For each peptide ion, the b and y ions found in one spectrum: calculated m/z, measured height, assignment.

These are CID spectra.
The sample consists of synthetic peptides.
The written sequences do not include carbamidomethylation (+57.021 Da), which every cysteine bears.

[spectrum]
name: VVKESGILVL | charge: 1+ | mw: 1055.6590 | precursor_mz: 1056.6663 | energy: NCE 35
M/Z,Abund,ion
327.239,1,b(3)
344.254,1,y(3)
456.282,3,b(4)
457.338,1,y(4)
514.360,1,y(5)
543.314,1,b(5)
600.335,2,b(6)
601.392,1,y(6)
713.419,17,b(7)
730.435,1,y(7)
826.503,31,b(8)
858.529,7,y(8)
925.572,100,b(9)
957.598,1,y(9)

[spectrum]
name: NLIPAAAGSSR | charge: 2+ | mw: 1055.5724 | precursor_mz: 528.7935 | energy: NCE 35
M/Z,Abund,ion
175.119,1,y(1)
228.134,7,b(2)
239.124,1,y(5)(2+)
262.151,1,y(2)
310.162,1,y(7)(2+)
341.218,53,b(3)
349.183,1,y(3)
358.688,2,y(8)(2+)
406.204,1,y(4)
415.230,4,y(9)(2+)
438.271,1,b(4)
471.772,1,y(10)(2+)
477.242,2,y(5)
509.308,1,b(5)
548.279,1,y(6)
580.345,1,b(6)
619.316,1,y(7)
651.382,2,b(7)
708.404,1,b(8)
716.369,100,y(8)
795.436,1,b(9)
829.453,9,y(9)
882.468,1,b(10)
942.537,1,y(10)

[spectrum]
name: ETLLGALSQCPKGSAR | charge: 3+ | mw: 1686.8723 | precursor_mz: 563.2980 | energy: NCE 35
M/Z,Abund,ion
167.098,1,y(3)(2+)
175.119,1,y(1)
231.098,3,b(2)
246.156,1,y(2)
259.656,1,y(5)(2+)
308.182,3,y(6)(2+)
333.188,1,y(3)
344.182,3,b(3)
388.198,7,y(7)(2+)
390.210,1,y(4)
452.227,6,y(8)(2+)
457.266,6,b(4)
495.743,52,y(9)(2+)
514.287,3,b(5)
518.305,1,y(5)
552.285,41,y(10)(2+)
585.324,2,b(6)
587.803,12,y(11)(2+)
615.357,1,y(6)
616.314,100,y(12)(2+)
649.842,1,b(12)(2+)
672.856,19,y(13)(2+)
678.353,1,b(13)(2+)
698.408,4,b(7)
721.869,2,b(14)(2+)
729.398,11,y(14)(2+)
757.388,1,b(15)(2+)
775.388,1,y(7)
779.922,1,y(15)(2+)
785.440,1,b(8)
903.447,1,y(8)
913.499,1,b(9)
990.479,1,y(9)
1073.530,1,b(10)
1231.621,1,y(12)
1298.677,1,b(12)

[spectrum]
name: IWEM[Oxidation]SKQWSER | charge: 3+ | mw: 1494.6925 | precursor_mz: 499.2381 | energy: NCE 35
M/Z,Abund,ion
175.119,2,y(1)
196.100,1,y(3)(2+)
289.140,1,y(4)(2+)
300.171,21,b(2)
304.162,1,y(2)
353.169,2,y(5)(2+)
391.194,10,y(3)
396.191,3,b(6)(2+)
417.217,2,y(6)(2+)
429.213,2,b(3)
460.221,9,b(7)(2+)
460.733,9,y(7)(2+)
534.251,10,y(8)(2+)
553.260,5,b(8)(2+)
576.249,2,b(4)
577.273,10,y(4)
596.776,1,b(9)(2+)
598.772,100,y(9)(2+)
663.281,1,b(5)
691.812,54,y(10)(2+)
705.331,6,y(5)
791.376,4,b(6)
833.426,1,y(6)
919.434,2,b(7)
920.458,1,y(7)
1105.514,1,b(8)

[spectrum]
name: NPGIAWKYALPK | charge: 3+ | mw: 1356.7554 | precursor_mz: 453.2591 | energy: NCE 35
M/Z,Abund,ion
147.113,1,y(1)
179.128,1,y(3)(2+)
212.103,5,b(2)
214.647,2,y(4)(2+)
244.166,7,y(2)
269.124,1,b(3)
296.179,5,y(5)(2+)
357.250,13,y(3)
360.226,3,y(6)(2+)
382.208,2,b(4)
384.214,1,b(7)(2+)
428.287,100,y(4)
465.745,1,b(8)(2+)
488.784,17,y(8)(2+)
545.326,9,y(9)(2+)
573.837,59,y(10)(2+)
591.350,14,y(5)
606.332,4,b(11)(2+)
622.364,20,y(11)(2+)
639.325,2,b(6)
719.445,1,y(6)
767.420,1,b(7)
905.524,1,y(7)
1001.520,1,b(9)